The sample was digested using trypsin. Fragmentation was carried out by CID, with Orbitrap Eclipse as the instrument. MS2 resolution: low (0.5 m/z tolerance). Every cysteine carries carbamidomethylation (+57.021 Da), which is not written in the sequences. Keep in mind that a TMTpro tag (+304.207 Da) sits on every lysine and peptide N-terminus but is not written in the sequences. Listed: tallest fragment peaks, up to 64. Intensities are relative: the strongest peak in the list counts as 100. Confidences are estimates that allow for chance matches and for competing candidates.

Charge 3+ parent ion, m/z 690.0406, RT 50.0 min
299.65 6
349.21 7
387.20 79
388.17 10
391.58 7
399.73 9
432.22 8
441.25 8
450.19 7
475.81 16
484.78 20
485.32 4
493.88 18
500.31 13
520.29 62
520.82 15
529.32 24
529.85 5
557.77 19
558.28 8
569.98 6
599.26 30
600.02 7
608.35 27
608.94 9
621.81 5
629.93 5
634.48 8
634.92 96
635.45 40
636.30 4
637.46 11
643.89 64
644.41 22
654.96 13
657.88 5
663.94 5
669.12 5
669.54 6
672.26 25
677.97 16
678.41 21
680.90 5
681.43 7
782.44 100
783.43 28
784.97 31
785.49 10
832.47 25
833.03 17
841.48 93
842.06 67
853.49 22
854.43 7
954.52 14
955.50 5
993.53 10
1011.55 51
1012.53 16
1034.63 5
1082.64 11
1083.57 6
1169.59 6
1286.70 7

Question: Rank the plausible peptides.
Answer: VHGVTTSAGTAPNAIPDR - 99%

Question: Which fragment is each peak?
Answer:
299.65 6 b3^2
349.21 7 b4^2
387.20 79 y3
388.17 10 y3 isotope
391.58 7 ?
399.73 9 b5^2
432.22 8 ?
441.25 8 ?
450.19 7 b6^2
475.81 16 ?
484.78 20 ?
485.32 4 ?
493.88 18 b7^2
500.31 13 y4
520.29 62 ?
520.82 15 ?
529.32 24 b8^2
529.85 5 ?
557.77 19 b9^2
558.28 8 ?
569.98 6 ?
599.26 30 b10-18^2
600.02 7 ?
608.35 27 b10^2
608.94 9 ?
621.81 5 ?
629.93 5 ?
634.48 8 ?
634.92 96 b11-18^2
635.45 40 ?
636.30 4 ?
637.46 11 ?
643.89 64 b11^2
644.41 22 ?
654.96 13 ?
657.88 5 ?
663.94 5 ?
669.12 5 ?
669.54 6 a4
672.26 25 ?
677.97 16 ?
678.41 21 ?
680.90 5 ?
681.43 7 ?
782.44 100 y7
783.43 28 y7 isotope
784.97 31 b14^2
785.49 10 ?
832.47 25 ?
833.03 17 ?
841.48 93 b15^2
842.06 67 ?
853.49 22 y8
854.43 7 y8 isotope
954.52 14 y9
955.50 5 y9 isotope
993.53 10 y10-18
1011.55 51 y10
1012.53 16 y10 isotope
1034.63 5 ?
1082.64 11 y11
1083.57 6 y11 isotope
1169.59 6 y12
1286.70 7 b11

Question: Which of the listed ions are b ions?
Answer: b3, b4, b5, b6, b7, b8, b9, b10, b11, b14 and b15.

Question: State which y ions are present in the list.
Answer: y3, y4, y7, y8, y9, y10, y11 and y12.